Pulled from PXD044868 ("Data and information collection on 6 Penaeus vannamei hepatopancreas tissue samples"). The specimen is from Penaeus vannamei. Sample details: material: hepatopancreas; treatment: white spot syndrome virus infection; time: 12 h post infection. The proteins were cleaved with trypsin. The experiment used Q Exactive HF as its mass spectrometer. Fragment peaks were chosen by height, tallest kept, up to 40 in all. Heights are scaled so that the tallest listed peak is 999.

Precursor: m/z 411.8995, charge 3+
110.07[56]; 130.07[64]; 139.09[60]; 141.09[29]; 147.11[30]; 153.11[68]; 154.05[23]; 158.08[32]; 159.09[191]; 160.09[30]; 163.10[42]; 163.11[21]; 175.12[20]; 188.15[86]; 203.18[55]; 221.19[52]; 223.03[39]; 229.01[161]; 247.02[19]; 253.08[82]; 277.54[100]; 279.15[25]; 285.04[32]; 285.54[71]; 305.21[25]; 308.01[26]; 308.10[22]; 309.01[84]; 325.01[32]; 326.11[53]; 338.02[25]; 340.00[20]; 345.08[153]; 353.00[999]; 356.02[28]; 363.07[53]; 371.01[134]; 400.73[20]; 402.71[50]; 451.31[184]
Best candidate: [+304.2054]-HDLIEFR - probable, 85%
Chemical formula: C49[13C]7H88N15[15N]O15
Calculated mass: 1232.6820 Da
Intensity explained: 3%
Bond coverage: 2 of 6
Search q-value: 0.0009
Annotated peaks: imm(H) at 110.07, b_2^2+ at 279.15, y_1 at 175.12